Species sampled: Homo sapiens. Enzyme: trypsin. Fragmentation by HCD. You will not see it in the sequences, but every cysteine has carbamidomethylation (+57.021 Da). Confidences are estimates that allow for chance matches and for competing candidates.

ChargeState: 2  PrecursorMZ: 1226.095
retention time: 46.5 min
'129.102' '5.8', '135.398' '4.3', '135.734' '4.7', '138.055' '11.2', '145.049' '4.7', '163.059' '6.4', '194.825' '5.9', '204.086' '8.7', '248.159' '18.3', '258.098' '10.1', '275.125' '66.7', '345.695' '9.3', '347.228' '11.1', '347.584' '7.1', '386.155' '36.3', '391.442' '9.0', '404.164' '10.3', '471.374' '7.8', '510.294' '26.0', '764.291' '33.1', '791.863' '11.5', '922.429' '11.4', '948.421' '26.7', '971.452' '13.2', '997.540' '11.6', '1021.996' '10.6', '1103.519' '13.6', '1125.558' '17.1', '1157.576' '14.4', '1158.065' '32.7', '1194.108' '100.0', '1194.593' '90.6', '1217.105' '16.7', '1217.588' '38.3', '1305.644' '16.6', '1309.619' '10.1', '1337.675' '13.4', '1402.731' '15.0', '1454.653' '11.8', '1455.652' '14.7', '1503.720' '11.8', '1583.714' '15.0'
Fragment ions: 275.125 -> b2 | 1217.588 -> p-NH3++ | 386.155 -> b3-H2O | 764.291 -> b7 | 948.421 -> b9 | 510.294 -> y4 | 248.159 -> y2 | 1217.105 -> p-H2O++ | 1402.731 -> y11 | 1455.652 -> b13 13C | 1157.576 -> y20++ | 971.452 -> b17++ | 1454.653 -> b13 | 997.540 -> y8 | 791.863 -> b14++ | 347.228 -> y3 | 404.164 -> b3 | 129.102 -> y1-H2O
Proposed peptide: HHETSGDLATEYLQLM(ox)VYVTK 0.99
Bonds covered: 11 of 20
Source protein: Tumor necrosis factor ligand superfamily member 11 (TNFSF11, O14788)
Protein's organism: Homo sapiens
Observed mass: 2450.175 Da
Stretches of unproven order: T4-D7, L8-A9, E11-L13, L15-V17, T20-K21